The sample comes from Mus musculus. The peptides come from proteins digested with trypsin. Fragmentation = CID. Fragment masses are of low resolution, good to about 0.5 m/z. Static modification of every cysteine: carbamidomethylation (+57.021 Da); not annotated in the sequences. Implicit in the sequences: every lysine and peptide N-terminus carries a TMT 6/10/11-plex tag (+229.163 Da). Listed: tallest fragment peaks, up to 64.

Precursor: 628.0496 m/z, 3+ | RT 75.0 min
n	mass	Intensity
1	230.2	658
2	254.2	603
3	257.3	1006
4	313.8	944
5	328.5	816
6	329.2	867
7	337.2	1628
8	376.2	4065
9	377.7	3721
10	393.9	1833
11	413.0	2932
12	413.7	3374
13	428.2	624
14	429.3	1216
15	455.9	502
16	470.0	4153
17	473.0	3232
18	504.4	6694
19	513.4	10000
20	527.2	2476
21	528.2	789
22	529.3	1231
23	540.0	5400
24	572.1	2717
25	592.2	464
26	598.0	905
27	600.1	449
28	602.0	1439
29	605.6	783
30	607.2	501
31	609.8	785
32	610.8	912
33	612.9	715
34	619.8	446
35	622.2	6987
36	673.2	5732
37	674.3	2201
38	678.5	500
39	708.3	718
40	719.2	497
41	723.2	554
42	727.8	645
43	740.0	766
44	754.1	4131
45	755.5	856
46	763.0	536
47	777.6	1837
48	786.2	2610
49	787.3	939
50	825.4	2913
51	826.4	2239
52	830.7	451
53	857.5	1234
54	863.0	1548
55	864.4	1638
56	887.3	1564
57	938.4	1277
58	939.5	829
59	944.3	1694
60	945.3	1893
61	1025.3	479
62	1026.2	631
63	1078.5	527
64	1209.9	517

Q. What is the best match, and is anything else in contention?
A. VVVVQAISALCHK (prob. 99%)

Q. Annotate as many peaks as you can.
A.
y2^2: 257.3
y3^2: 337.2
y1: 376.2
b5^2: 377.7
b6^2: 413.7
b2: 428.2
y5^2: 429.3
b7^2: 470.0
y6^2: 473.0
b8-18^2: 504.4
b8^2: 513.4
b3: 527.2
b3 isotope: 528.2
y7^2: 529.3
b9-18^2: 540.0
y9-18^2: 619.8
precursor-18^3: 622.2
y3: 673.2
y3 isotope: 674.3
y11^2: 727.8
b12^2: 754.1
y12^2: 777.6
y4: 786.2
y4 isotope: 787.3
b6: 825.4
y5: 857.5
b7: 938.4
b7 isotope: 939.5
y6: 944.3
b9-18: 1078.5

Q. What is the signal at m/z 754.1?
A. The signal at m/z 754.1 is annotated b12^2: the first 12 residues (VVVVQAISALCH), charge 2+.